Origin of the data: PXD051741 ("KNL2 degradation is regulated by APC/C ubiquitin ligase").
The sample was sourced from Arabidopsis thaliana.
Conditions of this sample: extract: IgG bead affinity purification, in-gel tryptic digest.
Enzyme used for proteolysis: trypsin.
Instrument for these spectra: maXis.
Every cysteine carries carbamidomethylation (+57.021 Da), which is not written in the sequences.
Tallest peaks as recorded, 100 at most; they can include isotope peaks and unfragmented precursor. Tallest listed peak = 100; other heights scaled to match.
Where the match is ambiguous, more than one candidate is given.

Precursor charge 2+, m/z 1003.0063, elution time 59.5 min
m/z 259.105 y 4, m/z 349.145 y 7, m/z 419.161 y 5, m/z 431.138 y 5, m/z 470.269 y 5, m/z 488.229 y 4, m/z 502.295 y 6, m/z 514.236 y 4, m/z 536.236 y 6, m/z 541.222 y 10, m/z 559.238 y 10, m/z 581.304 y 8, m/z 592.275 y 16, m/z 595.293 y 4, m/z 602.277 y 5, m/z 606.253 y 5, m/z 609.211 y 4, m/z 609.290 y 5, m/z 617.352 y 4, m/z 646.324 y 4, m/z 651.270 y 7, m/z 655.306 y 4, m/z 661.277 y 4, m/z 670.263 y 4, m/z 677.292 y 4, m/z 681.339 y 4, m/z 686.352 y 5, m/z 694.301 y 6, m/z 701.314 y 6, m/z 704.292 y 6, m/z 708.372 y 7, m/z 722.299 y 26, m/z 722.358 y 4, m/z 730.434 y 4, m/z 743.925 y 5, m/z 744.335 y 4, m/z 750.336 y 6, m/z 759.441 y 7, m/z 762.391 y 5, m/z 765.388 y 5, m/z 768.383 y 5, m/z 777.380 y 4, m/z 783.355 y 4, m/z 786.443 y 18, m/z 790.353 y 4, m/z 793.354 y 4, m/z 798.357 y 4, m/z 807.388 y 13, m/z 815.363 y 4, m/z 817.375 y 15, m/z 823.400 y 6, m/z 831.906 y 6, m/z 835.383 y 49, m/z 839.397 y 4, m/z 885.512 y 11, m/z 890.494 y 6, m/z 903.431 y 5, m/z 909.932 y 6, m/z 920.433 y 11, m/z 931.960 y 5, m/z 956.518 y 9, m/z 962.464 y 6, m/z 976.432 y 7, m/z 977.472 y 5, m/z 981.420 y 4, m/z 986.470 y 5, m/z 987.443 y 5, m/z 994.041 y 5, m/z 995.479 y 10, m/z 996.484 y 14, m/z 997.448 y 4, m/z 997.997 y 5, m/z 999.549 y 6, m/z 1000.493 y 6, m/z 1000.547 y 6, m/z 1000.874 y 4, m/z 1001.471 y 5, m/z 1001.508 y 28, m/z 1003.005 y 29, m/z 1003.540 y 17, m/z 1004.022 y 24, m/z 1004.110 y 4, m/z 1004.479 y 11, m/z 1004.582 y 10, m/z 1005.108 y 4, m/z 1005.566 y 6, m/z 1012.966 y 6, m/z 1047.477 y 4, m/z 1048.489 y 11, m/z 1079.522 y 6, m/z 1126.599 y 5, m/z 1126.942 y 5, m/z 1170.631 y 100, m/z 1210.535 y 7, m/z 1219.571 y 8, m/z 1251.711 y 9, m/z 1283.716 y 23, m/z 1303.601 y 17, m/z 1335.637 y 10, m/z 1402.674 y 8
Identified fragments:
- 502.30: y4
- 786.44: y7
- 885.51: y8
- 1170.63: y11
- 1283.72: y12
- 559.24: b6
- 722.30: b7
- 835.38: b8
- 1219.57: b12
- 999.55: y9-NH3
- 541.22: b6-H2O
- 704.29: b7-H2O
- 817.38: b8-H2O
- 694.30: a7
- 807.39: a8
- 1003.01: parent 2+
- 1000.55: y9-NH3 M+1
Potential peptides:
1. ALDGSDYLPGMVGLNNIQK, probability 90%
Molecular formula: C87H141N23O29S
Monoisotopic mass: 2003.9986 Da
Precursor error: -0.3 ppm
Explained intensity: 38%
Cleavages seen: 6 of 18
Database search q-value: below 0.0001
Residues whose order the peaks leave open: A1-D6, P9-M11, G13-N15, N16-K19